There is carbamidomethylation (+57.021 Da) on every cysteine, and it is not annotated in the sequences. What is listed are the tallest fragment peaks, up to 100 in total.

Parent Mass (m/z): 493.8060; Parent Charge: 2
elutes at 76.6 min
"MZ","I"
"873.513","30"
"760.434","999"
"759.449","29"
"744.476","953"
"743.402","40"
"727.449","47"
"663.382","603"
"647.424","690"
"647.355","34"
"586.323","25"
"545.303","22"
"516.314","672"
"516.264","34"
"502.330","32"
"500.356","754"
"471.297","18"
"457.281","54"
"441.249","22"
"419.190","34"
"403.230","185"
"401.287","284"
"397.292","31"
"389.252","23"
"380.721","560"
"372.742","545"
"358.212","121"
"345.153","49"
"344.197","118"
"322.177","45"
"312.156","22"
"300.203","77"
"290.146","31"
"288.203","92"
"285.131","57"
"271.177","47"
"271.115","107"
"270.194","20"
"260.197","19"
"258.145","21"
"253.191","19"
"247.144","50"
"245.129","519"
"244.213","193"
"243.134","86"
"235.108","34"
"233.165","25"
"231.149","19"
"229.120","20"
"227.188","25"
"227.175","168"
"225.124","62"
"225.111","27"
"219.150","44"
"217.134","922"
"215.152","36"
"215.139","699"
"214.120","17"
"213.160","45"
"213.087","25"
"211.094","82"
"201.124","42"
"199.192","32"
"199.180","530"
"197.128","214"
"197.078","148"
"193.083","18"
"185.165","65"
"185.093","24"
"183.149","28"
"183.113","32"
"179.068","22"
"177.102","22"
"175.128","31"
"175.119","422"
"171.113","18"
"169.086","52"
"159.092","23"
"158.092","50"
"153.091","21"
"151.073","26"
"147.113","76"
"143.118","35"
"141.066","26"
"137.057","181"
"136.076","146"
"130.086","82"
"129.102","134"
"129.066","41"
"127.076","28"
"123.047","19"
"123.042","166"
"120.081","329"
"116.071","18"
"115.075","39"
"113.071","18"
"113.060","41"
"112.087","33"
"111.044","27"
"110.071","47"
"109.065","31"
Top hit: ILPFLLDR
Match confidence: firm, 99%
Other candidates: none
Mods: none; Formula: C48H79N11O11; Bond coverage: 7 of 7; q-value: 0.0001; Source protein: HEAT repeat domain containing protein (EHI_078260, C4M541); Location: 267-274; Neutral mass: 985.597 Da; Order not shown by the fragments: none
Labelled peaks: 112.087 [imm R-NH3], 120.081 [imm F], 158.092 [y1-NH3], 175.119 [y1], 199.180 [a2], 227.175 [b2], 290.146 [y2], 358.212 [LPF internal], 380.721 [y6++], 403.230 [y3], 471.297 [b4], 516.314 [y4], 663.382 [y5], 743.402 [y6-NH3], 760.434 [y6], 873.513 [y7]
Probably mixed in: ELPFVILR, charge 2, m/z 493.81; its peaks: 243.134 [b2], 288.203 [y2], 401.287 [y3], 500.356 [y4], 586.323 [b5], 647.424 [y5], 744.476 [y6]

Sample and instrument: The sample material stems from Entamoeba histolytica HM-1:IMSS. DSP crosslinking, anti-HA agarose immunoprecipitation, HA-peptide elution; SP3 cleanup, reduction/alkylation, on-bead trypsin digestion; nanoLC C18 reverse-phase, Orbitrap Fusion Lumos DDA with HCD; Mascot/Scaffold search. Experimental condition: strain: HM-1:IMSS; material: trophozoites; genotype: empty vector (pEhEx-HA mock); treatment: DSP crosslinking; medium: BIS medium; extract: anti-HA co-immunoprecipitation eluate. Cleavage enzyme: trypsin. The measurements were made on Orbitrap Fusion Lumos.